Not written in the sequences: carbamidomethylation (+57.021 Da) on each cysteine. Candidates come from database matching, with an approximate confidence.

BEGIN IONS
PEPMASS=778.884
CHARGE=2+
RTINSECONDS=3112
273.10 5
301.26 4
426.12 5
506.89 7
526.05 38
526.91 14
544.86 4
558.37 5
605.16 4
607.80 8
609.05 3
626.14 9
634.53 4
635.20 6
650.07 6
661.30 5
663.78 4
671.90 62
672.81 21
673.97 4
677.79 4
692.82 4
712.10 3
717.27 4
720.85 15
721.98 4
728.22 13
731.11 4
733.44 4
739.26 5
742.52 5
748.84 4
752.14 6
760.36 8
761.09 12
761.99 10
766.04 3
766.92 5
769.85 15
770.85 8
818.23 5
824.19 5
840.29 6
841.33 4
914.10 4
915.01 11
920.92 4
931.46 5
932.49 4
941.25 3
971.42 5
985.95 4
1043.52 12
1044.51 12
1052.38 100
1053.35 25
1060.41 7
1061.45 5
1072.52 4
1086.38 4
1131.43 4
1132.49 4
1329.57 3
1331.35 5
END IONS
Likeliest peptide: [Acetyl]-MDHAELTTEQVLK, probability 99%
Calculated mass: 1555.7552 Da | Cleavages seen: 6 of 12 | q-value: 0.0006 | Stretches of unproven order: M1-H3, E9-K13
Annotation: b3 at 426.12, b5 at 626.14, y6 at 717.27, b6 at 739.26, precursor-H2O++ at 769.85, b7 at 840.29, b7 isotope at 841.33, y8 at 931.46, y8 isotope at 932.49, b8 at 941.25, y9-NH3 at 1043.52, b9-H2O at 1052.38, b9-H2O isotope at 1053.35, y9 at 1060.41, y9 isotope at 1061.45, y10 at 1131.43

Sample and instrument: Protease used: trypsin. For these spectra the fragmentation method was CID. Fragment m/z values are accurate only to about 0.5.